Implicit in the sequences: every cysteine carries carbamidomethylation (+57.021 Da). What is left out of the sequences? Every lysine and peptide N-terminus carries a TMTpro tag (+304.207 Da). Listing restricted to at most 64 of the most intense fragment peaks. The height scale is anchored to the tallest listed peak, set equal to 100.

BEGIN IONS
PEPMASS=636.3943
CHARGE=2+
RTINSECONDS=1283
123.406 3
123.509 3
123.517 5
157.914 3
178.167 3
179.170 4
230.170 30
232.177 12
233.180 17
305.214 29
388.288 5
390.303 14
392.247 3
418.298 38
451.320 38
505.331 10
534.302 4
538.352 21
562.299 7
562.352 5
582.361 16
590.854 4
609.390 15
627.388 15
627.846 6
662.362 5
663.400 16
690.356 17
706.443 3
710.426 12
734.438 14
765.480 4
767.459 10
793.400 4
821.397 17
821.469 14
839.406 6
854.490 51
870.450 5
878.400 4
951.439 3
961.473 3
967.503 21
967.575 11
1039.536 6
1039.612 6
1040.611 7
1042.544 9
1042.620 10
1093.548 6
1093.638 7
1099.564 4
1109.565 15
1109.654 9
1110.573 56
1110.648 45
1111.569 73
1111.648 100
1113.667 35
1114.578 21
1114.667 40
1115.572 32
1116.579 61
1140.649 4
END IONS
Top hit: ISGTASK
Estimated confidence: 99%
Alternatives: none found
Modified residues: only the fixed ones
Formula: C43[13C]14H100N10[15N]4O17
Monoisotopic mass: 1270.7742 Da
Mass error: -0.1 ppm
Explained intensity: 27%
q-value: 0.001
From protein: Lipoyl amidotransferase LIPT1, mitochondrial (Lipt1, Q8VCM4)
Position in protein: 162-168
Taxon: Mus musculus
Observed mass: 1270.774 Da
Ion assignments: 305.21 (tag ion), 390.30 (a1), 418.30 (b1), 451.32 (y1), 505.33 (b2), 538.35 (y2), 562.35 (b3), 609.39 (y3), 627.39 (precursor-H2O++), 663.40 (b4), 706.44 (a5), 734.44 (b5), 767.46 (y5), 821.47 (b6), 854.49 (y6)

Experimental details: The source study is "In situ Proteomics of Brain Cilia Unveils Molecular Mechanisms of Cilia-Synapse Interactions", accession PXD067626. The sample under study is from Mus musculus. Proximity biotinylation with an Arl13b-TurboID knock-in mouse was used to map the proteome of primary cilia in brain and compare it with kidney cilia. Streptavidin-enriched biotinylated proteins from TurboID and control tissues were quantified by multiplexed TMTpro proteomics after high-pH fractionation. Recorded for this sample: extract: streptavidin-enriched biotinylated proteins; fraction: fraction 8. The proteins were cleaved with trypsin. Dissociation method: HCD.